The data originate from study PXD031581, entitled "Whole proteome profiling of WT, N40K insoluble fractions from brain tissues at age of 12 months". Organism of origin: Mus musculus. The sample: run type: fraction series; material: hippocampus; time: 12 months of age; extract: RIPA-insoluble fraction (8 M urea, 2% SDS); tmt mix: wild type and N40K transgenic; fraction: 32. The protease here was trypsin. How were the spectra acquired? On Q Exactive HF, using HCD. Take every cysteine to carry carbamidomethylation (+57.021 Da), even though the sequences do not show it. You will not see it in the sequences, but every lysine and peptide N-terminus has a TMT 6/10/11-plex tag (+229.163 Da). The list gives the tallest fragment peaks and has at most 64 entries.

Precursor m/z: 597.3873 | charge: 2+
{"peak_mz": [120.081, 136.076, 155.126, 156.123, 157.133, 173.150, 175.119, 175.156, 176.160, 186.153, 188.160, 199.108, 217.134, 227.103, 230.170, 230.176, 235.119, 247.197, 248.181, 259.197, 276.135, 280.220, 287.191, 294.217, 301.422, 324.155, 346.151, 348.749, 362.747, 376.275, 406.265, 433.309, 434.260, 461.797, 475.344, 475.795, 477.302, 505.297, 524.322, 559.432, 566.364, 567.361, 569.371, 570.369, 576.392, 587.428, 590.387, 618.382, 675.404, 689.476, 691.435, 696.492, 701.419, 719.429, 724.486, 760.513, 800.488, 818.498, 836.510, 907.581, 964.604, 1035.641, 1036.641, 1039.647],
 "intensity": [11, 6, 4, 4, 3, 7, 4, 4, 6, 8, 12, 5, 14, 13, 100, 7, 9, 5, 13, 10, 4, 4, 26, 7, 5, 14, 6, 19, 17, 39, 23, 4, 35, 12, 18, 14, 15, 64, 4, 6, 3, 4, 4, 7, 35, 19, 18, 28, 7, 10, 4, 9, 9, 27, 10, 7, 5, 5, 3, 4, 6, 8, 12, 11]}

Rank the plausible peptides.
1. GFAITVK, 99%

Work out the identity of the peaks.
120.081 = immonium F, 230.170 = whole tag, 259.197 = a1, 287.191 = b1, 376.275 = y1, 406.265 = a2, 434.260 = b2, 475.344 = y2, 477.302 = a3, 505.297 = b3, 576.392 = y3, 590.387 = a4, 618.382 = b4, 689.476 = y4, 691.435 = a5, 701.419 = b5-H2O, 719.429 = b5, 760.513 = y5, 800.488 = b6-H2O, 818.498 = b6, 907.581 = y6

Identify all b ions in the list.
b1, b2, b3, b4, b5 and b6.

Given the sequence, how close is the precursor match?
The error is +1.3 ppm, given a calculated m/z of 597.3865.